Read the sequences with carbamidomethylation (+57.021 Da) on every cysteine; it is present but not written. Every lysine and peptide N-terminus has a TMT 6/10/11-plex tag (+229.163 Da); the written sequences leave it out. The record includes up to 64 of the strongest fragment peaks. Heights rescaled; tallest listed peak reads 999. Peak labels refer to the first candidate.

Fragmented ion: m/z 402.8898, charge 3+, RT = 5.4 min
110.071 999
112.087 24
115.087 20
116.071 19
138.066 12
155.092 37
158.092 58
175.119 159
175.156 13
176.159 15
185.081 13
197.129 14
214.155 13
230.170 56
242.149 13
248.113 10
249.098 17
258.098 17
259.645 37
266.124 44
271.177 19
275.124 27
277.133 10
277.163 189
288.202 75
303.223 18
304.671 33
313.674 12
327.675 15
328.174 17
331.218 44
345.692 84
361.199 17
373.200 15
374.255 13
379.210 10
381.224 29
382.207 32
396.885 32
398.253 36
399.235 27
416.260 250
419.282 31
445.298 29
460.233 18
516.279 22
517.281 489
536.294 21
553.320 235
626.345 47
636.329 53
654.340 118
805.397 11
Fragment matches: {"175.119": "y1 +R", "288.202": "y2 +L", "416.260": "y3 +Q", "553.320": "y4 +H", "277.163": "y4²⁺", "345.692": "y5²⁺ +H", "805.397": "y6 +D", "331.218": "b1 +T", "517.281": "b3 +AD", "654.340": "b4 +H", "327.675": "b4²⁺", "460.233": "b6²⁺ +HQ", "158.092": "y1-NH3", "271.177": "y2-NH3", "398.253": "y3-H2O", "399.235": "y3-NH3", "536.294": "y4-NH3", "636.329": "b4-H2O", "303.223": "a1", "626.345": "a4", "396.885": "precursor-H2O³⁺", "214.155": "internal QL-CO", "242.149": "internal QL", "266.124": "internal HQ", "275.124": "internal HH", "379.210": "internal HQL", "110.071": "H immonium", "112.087": "R-NH3 immonium", "230.170": "intact tag"}
Assignment: TADHHQLR [confident, 99%]
Chemical formula: C48[13C]4H84N17[15N]O15; Error: +0.6 ppm; Explained intensity: 87%; From protein: Plakophilin-3 (PKP3, A0A8V0ZFK0); Observed mass: 1205.648 Da; Residues the ladder does not order: none

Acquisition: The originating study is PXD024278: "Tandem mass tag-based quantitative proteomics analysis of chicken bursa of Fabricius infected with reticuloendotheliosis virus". Sample: Gallus gallus. Protein digestion was performed with trypsin. The fragmentation method was HCD, and the measurements were made on Q Exactive Plus.